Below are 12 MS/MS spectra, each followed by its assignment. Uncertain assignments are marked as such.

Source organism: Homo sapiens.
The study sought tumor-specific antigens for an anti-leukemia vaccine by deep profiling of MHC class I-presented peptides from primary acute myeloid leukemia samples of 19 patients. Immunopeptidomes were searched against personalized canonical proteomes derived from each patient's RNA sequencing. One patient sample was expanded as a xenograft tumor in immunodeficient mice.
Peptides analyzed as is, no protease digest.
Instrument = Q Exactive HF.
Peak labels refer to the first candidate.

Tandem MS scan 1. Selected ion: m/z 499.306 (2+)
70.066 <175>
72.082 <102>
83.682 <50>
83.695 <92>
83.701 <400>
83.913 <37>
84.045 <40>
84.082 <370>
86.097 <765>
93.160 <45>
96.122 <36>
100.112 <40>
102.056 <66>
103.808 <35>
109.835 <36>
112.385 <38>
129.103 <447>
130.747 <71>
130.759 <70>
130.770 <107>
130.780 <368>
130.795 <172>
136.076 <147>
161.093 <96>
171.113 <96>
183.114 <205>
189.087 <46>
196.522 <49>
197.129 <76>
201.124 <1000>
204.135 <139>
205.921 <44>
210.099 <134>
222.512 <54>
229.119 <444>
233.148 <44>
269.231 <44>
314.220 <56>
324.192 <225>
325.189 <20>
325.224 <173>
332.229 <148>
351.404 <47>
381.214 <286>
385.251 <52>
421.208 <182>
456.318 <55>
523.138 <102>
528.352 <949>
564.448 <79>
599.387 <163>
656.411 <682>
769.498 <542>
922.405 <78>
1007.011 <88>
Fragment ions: 70.066 imm. P; 72.082 imm. V; 84.045 imm. E-18; 84.082 imm. K-17; 86.097 imm. L/I; 102.056 a1; 129.103 y1-18; 171.113 LG internal; 197.129 PV internal; 201.124 a2; 204.135 y2; 229.119 b2; 314.220 y3-18; 324.192 b3-18; 325.189 GAPV internal; 325.224 PVK internal; 332.229 y3; 381.214 b4-18; 385.251 y8^2; 528.352 y5; 599.387 y6; 656.411 y7; 769.498 y8
Peptide candidates:
  EVLGAPVKGK (very high, 99%)
Modified residues: none | Formula: C45H80N12O13 | Organism: Homo sapiens

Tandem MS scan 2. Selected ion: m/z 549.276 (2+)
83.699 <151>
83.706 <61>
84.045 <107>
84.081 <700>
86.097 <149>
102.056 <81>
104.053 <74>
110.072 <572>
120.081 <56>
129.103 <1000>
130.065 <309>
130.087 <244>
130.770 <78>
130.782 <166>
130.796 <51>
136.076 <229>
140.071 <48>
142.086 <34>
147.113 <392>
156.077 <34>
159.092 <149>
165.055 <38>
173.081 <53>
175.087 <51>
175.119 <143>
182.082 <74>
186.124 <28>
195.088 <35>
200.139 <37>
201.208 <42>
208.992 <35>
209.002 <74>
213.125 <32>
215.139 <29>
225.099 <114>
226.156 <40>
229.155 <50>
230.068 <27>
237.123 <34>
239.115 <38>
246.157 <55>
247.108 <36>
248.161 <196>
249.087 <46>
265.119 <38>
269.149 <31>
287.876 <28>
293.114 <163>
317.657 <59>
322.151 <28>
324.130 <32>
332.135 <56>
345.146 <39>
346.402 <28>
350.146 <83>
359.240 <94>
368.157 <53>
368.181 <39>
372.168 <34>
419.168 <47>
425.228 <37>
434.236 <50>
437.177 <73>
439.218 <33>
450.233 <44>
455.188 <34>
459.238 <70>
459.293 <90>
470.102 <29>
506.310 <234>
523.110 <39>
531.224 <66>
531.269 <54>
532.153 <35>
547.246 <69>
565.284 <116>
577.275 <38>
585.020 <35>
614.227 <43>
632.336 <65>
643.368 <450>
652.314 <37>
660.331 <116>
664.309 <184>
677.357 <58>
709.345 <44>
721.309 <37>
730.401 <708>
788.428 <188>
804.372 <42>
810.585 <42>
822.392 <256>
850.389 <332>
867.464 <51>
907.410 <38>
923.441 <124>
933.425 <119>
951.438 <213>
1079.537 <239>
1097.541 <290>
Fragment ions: 84.045 imm. E-18; 86.097 imm. L/I; 102.056 a1; 110.072 imm. H; 120.081 imm. F; 175.119 y1; 246.157 y2; 350.146 b3-18; 359.240 y3; 368.157 b3; 372.168 SHF internal; 425.228 y7-18^2; 434.236 y7^2; 437.177 b4-18; 455.188 b4; 506.310 y4; 643.368 y5; 721.309 b6-18; 730.401 y6; 867.464 y7; 923.441 b8
Peptide candidates:
  ETHSHFLAR (very high, 99%)
Modified residues: none | Formula: C48H72N16O14 | Organism: Homo sapiens

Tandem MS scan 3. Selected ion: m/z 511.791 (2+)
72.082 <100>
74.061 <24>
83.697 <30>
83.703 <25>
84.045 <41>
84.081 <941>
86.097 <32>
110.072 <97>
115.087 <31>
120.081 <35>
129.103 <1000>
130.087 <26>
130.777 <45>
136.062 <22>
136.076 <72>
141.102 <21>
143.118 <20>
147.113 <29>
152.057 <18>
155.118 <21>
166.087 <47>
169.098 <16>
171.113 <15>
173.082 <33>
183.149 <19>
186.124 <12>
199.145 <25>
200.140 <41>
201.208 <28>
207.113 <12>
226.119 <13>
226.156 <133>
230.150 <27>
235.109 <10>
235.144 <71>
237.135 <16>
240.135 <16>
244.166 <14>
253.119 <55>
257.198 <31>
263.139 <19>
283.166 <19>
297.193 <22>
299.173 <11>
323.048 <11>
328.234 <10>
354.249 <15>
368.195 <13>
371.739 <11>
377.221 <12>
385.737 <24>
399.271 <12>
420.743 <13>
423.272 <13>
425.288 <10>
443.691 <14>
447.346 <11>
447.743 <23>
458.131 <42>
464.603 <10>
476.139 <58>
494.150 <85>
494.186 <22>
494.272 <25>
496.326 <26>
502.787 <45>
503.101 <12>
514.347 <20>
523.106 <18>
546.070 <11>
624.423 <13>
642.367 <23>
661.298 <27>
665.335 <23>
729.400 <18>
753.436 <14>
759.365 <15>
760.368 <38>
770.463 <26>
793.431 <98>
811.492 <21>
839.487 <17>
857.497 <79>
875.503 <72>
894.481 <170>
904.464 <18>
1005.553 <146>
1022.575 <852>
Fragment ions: 74.061 imm. T; 84.045 imm. Q-17; 84.081 imm. K-17; 120.081 imm. F; 166.087 y1; 230.150 b2; 235.109 y2-18; 253.119 y2; 377.221 b7-17^2; 385.737 b7^2; 420.743 b8-17^2; 447.743 y8^2; 502.787 p-18^2; 514.347 b4; 665.335 y6; 753.436 b7-17; 770.463 b7; 793.431 y7; 839.487 b8-18; 857.497 b8; 894.481 y8; 1022.575 p
Peptide candidates:
  KTKRQGASF (high, 90%)
Modified residues: none | Formula: C44H75N15O13 | Organism: Homo sapiens

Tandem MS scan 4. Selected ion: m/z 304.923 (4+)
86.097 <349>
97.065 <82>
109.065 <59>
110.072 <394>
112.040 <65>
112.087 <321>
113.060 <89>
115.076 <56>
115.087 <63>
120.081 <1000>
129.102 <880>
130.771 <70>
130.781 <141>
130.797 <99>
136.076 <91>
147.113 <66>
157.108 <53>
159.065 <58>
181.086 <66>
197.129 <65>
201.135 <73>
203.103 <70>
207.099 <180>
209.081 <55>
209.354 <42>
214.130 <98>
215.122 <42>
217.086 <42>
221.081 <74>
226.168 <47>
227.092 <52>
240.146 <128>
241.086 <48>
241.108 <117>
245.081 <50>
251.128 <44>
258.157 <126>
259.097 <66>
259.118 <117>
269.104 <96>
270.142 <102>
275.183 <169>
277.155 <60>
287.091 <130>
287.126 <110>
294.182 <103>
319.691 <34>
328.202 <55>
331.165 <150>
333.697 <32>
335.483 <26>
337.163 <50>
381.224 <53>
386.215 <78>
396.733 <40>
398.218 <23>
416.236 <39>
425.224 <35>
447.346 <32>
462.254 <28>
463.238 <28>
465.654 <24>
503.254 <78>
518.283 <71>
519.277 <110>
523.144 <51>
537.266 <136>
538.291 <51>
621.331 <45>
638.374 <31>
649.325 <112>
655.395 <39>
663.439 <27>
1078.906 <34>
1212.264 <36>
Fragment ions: 86.097 imm. L/I; 110.072 imm. H; 112.087 imm. R-17; 120.081 imm. F; 240.146 b2-18; 258.157 b2; 277.155 y2-17; 294.182 y2; 319.691 b5-17^2; 328.202 b5^2; 386.215 b3; 396.733 b6^2; 416.236 y6^2; 425.224 y3; 462.254 b7^2; 538.291 IRHM internal; 638.374 b5-17; 655.395 b5
Peptide candidates:
  RTQIRHMKF (very high, 99%)
Modified residues: none | Formula: C53H89N19O12S | Organism: Homo sapiens

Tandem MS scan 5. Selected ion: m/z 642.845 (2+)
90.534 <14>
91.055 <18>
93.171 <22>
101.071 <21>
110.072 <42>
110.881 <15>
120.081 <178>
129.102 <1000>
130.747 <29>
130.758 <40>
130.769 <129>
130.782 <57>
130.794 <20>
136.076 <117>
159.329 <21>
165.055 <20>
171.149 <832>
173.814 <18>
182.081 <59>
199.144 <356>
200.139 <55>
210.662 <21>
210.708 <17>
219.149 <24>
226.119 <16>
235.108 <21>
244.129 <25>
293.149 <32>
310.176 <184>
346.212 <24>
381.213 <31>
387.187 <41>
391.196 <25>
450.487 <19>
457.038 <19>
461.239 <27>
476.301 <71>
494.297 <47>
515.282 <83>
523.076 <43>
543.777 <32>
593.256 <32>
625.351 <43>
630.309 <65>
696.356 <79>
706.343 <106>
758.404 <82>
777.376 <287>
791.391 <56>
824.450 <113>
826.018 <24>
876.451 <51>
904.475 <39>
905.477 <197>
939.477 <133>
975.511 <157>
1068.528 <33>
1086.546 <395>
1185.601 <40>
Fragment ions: 120.081 imm. F; 136.076 imm. Y; 171.149 a2; 182.081 y1; 199.144 b2; 200.139 AK internal; 244.129 DK internal; 293.149 y2-17; 310.176 y2; 346.212 b3; 381.213 y3; 387.187 SDLA internal; 391.196 FDK internal; 461.239 b4; 494.297 y4; 543.777 y9^2; 696.356 y6; 791.391 b7; 824.450 y7; 904.475 b8; 939.477 y8; 975.511 b9; 1068.528 y9-18; 1086.546 y9
Peptide candidates:
  VVFDKSDLAKY (very high, 99%)
Modified residues: none | Formula: C60H93N13O18 | Organism: Homo sapiens

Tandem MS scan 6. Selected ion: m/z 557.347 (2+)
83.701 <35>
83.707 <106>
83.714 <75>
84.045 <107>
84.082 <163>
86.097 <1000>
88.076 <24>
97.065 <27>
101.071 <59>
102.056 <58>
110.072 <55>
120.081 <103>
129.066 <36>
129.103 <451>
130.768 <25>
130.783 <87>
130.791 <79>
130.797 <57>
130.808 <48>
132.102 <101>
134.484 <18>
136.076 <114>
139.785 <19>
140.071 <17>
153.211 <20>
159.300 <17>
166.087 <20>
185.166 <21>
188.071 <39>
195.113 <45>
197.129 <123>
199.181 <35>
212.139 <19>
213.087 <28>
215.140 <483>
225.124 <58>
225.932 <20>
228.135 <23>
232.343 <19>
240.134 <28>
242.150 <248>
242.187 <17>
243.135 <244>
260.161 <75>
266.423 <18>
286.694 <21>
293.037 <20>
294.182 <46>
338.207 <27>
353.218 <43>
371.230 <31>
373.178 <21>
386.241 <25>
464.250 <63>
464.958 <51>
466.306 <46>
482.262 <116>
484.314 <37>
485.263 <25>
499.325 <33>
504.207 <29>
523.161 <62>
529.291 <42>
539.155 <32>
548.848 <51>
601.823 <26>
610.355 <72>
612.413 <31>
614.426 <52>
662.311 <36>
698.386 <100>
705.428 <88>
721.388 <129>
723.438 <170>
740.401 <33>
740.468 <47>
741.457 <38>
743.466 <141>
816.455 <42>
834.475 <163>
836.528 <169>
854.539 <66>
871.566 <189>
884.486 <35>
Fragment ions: 84.045 imm. E-18; 84.082 imm. K-17; 86.097 imm. L/I; 101.071 imm. Q; 102.056 a1; 132.102 y1; 215.140 a2; 225.124 b2-18; 242.150 y2-18; 242.187 IK internal; 243.135 b2; 260.161 y2; 353.218 b3-18; 371.230 b3; 386.241 KEK internal; 482.262 b4-18; 484.314 y8-17^2; 499.325 IKEK internal; 610.355 b5-18; 614.426 y5; 723.438 b6-18; 741.457 b6; 743.466 y6; 836.528 b7-18; 854.539 b7; 871.566 y7
Peptide candidates:
  EIKEKLLQL (moderate, 75%)
  ELKLKEIQL (very low, 15%)

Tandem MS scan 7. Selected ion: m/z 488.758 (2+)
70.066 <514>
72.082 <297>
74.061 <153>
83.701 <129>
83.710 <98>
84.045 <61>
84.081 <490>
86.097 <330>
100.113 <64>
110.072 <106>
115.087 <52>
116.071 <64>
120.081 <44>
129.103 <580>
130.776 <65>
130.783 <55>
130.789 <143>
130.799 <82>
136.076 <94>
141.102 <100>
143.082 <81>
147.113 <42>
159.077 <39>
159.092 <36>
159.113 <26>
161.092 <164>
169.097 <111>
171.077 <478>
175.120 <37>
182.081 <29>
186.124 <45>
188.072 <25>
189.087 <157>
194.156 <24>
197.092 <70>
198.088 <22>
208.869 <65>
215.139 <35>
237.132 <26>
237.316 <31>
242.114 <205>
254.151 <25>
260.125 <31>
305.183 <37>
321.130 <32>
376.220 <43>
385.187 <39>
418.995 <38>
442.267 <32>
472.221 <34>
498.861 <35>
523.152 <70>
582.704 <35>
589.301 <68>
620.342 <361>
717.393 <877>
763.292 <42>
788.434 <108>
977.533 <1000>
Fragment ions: 70.066 imm. P; 74.061 a1; 84.081 imm. K-17; 120.081 imm. F; 129.103 y1-18; 147.113 y1; 161.092 a2; 171.077 b2-18; 189.087 b2; 242.114 b3-18; 260.125 b3; 305.183 y3; 376.220 y4; 620.342 y6; 717.393 y7; 788.434 y8
Peptide candidates:
  TSAPPFASAK (very high, 99%)
Modified residues: none | Formula: C44H69N11O14 | Organism: Homo sapiens

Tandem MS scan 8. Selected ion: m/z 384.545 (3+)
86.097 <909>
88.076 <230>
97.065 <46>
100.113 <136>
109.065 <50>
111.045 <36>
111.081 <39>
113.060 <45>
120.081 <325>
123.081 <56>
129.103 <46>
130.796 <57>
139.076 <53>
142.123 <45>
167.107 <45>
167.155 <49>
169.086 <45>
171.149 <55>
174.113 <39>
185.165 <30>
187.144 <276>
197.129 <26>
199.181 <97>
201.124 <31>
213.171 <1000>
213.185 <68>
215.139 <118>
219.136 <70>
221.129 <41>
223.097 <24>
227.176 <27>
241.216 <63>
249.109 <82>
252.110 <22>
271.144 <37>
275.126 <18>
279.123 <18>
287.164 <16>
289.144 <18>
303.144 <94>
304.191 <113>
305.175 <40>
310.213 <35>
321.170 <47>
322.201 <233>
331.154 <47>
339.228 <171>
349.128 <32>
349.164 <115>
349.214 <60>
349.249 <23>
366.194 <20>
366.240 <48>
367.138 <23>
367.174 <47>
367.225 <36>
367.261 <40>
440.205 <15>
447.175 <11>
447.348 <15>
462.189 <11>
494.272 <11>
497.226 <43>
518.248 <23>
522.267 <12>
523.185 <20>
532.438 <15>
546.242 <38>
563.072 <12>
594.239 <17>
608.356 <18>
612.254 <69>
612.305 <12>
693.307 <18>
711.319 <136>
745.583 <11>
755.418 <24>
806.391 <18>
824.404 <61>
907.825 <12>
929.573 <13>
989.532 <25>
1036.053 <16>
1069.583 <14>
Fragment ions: 86.097 imm. L/I; 120.081 imm. F; 187.144 a2; 197.129 b2-18; 215.139 b2; 303.144 y2; 310.213 b3-18; 440.205 y3; 447.175 DGHH internal; 497.226 y4; 594.239 y5-18; 612.254 y5; 693.307 y6-18; 711.319 y6; 806.391 y7-18; 824.404 y7
Peptide candidates:
  ITLIVDGHHF (very high, 99%)
Modified residues: none | Formula: C54H82N14O14 | Organism: Homo sapiens

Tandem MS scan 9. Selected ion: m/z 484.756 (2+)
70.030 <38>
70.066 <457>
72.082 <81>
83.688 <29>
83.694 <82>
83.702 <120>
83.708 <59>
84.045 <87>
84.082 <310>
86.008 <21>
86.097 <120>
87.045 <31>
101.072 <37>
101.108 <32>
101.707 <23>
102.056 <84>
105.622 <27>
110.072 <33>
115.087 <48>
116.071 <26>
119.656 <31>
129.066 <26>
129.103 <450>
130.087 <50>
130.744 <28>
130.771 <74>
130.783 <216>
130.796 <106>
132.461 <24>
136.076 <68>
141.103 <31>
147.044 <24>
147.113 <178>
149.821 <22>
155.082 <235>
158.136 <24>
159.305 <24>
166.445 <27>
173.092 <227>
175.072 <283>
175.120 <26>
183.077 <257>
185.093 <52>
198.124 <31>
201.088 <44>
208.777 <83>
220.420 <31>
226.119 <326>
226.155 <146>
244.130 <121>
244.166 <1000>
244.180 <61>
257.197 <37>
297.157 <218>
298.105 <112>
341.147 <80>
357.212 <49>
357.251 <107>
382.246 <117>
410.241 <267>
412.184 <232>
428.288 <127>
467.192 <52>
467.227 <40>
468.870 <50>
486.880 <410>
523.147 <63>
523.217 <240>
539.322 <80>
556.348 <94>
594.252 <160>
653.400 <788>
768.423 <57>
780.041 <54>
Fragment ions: 70.066 imm. P; 84.045 imm. E-18; 84.082 imm. K-17; 86.097 imm. L/I; 101.072 imm. Q; 101.108 imm. K; 102.056 a1; 129.103 y1-18; 130.087 y1-17; 147.113 y1; 173.092 a2; 183.077 b2-18; 198.124 PQ-28 internal; 201.088 b2; 226.119 PQ internal; 226.155 y2-18; 244.166 y2; 297.157 PQA internal; 298.105 b3-18; 341.147 DPQ internal; 357.251 y3; 410.241 PQAI internal; 412.184 ADPQ internal; 428.288 y4; 523.217 b5-18; 539.322 y5-17; 556.348 y5; 594.252 b6-18; 653.400 y6; 768.423 y7
Peptide candidates:
  EADPQAIPK (very high, 99%)
Modified residues: none | Formula: C42H69N11O15 | Organism: Homo sapiens

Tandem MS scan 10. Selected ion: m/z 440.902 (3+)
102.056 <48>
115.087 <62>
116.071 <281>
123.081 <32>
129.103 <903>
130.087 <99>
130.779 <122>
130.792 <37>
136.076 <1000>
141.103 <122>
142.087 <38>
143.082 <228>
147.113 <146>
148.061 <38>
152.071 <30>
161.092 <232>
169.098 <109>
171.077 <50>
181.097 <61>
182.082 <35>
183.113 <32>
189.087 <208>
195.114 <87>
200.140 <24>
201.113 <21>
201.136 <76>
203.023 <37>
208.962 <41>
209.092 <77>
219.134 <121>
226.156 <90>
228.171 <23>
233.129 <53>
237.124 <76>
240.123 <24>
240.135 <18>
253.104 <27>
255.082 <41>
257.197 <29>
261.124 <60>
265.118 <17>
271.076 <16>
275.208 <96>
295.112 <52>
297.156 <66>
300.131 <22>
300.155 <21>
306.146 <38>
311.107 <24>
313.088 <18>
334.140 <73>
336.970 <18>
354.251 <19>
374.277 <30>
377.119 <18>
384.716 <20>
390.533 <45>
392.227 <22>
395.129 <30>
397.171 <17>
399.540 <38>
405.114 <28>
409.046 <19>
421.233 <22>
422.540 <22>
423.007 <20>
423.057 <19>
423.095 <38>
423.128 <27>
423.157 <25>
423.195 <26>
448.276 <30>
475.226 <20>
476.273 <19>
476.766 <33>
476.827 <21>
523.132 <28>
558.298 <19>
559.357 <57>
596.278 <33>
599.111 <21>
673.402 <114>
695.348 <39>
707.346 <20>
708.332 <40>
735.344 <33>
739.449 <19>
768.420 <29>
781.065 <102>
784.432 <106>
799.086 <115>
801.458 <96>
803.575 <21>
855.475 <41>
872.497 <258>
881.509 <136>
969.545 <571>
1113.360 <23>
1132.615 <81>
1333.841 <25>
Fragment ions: 129.103 y1-18; 130.087 y1-17; 136.076 imm. Y; 141.103 PA-28 internal; 147.113 y1; 161.092 a2; 169.098 PA internal; 171.077 b2-18; 189.087 b2; 228.171 VK internal; 233.129 YP-28 internal; 237.124 TY-28 internal; 257.197 y2-18; 261.124 YP internal; 265.118 TY internal; 275.208 y2; 297.156 PAQ internal; 300.131 QNG internal; 334.140 b3-18; 374.277 y3; 476.766 y9-17^2; 558.298 y10-17^2; 559.357 y5; 596.278 PAQNGQ internal; 673.402 y6; 784.432 y7-17; 801.458 y7; 855.475 y8-17; 872.497 y8; 969.545 y9; 1132.615 y10
Peptide candidates:
  STYPAQNGQVKK (very high, 99%)
Modified residues: none | Formula: C57H93N17O19 | Organism: Homo sapiens

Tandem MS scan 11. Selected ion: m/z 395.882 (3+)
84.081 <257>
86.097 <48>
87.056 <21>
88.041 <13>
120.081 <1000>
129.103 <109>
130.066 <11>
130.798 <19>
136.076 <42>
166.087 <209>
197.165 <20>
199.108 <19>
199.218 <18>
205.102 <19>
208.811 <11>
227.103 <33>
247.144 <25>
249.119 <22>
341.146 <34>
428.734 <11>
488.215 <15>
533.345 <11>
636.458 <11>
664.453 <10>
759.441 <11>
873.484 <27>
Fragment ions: 84.081 imm. K-17; 86.097 imm. L/I; 87.056 imm. N; 120.081 imm. F; 136.076 imm. Y; 166.087 y1; 199.108 PE-28 internal; 227.103 PE internal; 341.146 PEN internal; 428.734 b7-17^2; 488.215 PENF internal; 533.345 b4; 759.441 b6; 873.484 b7
Peptide candidates:
  KIKYPENFF (very high, 99%)
Modified residues: none | Formula: C59H84N12O14

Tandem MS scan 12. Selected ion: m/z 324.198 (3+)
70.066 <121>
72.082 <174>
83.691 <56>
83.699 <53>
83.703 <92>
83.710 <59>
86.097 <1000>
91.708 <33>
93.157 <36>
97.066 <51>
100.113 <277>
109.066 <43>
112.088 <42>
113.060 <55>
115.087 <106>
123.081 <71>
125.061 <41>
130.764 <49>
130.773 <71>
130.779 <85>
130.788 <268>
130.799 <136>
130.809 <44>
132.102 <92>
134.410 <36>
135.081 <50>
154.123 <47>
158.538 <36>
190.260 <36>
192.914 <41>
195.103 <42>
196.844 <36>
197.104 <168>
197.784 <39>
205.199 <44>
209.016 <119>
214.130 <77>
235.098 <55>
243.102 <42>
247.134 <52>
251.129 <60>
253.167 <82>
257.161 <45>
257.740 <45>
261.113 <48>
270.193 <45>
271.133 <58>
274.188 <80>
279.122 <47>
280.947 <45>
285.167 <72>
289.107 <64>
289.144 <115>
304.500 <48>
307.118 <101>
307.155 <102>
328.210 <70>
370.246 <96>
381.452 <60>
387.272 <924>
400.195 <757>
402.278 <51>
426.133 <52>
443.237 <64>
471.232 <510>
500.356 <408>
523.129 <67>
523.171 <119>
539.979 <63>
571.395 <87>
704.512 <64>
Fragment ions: 72.082 imm. V; 86.097 imm. L/I; 112.088 imm. R-17; 132.102 y1; 197.104 b2-17; 214.130 b2; 270.193 LR internal; 285.167 b3; 370.246 y3-17; 387.272 y3; 400.195 b4; 443.237 a5; 471.232 b5; 500.356 y4; 571.395 y5
Peptide candidates:
  GRADALRVL (very high, 99%)
Modified residues: none | Formula: C41H75N15O12 | Organism: Homo sapiens